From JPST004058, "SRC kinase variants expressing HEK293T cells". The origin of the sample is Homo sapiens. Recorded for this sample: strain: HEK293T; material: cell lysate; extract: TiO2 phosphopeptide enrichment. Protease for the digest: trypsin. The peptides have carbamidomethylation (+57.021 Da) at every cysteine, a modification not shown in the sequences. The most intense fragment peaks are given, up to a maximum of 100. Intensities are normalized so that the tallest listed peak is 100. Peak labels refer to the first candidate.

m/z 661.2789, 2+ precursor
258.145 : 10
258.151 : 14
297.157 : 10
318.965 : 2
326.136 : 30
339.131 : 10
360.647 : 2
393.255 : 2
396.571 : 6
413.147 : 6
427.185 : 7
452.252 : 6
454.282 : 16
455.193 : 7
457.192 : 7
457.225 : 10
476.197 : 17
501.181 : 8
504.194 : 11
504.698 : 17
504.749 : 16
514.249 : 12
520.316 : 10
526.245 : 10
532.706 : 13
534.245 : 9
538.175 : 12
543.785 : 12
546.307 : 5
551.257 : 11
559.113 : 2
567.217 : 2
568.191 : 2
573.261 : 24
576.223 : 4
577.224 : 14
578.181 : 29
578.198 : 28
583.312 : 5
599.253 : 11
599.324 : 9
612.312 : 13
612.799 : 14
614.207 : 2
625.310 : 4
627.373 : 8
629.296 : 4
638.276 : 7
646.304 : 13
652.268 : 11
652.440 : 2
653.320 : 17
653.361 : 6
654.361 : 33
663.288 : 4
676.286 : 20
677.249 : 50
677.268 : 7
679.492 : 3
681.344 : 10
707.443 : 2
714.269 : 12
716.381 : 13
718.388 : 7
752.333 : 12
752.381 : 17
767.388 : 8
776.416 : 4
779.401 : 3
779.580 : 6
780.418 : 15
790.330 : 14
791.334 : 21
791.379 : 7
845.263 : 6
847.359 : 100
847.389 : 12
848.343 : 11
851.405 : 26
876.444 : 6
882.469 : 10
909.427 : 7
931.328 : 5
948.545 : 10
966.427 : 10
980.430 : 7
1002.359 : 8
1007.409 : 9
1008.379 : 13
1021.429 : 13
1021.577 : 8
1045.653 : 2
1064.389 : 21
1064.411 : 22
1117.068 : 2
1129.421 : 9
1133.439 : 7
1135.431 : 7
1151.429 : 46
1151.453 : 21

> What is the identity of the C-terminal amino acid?
Arginine (R)

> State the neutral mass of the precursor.
1320.543 Da, obtained as 2 × (m/z − 1.00728).

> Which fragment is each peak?
y3 +Y[Phospho]CR 578.181 | y4 +V 677.249 | y5 +I 790.330 | y6 +G 847.359 | y7 2+ +C 504.194 | y8 +G 1064.411 | y8 2+ 532.706 | y9 +S 1151.429 | y9 2+ 576.223 | b3 +GLS 258.145 | y9-H2O 1133.439 | y9-H2O 2+ 567.217 | b4-H2O 297.157 | b5-H2O 457.192 | b10-H2O 1129.421 | precursor-H2O 2+ 652.268

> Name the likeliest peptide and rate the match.
GLSGCGIVY[Phospho]CR
Certainty: confident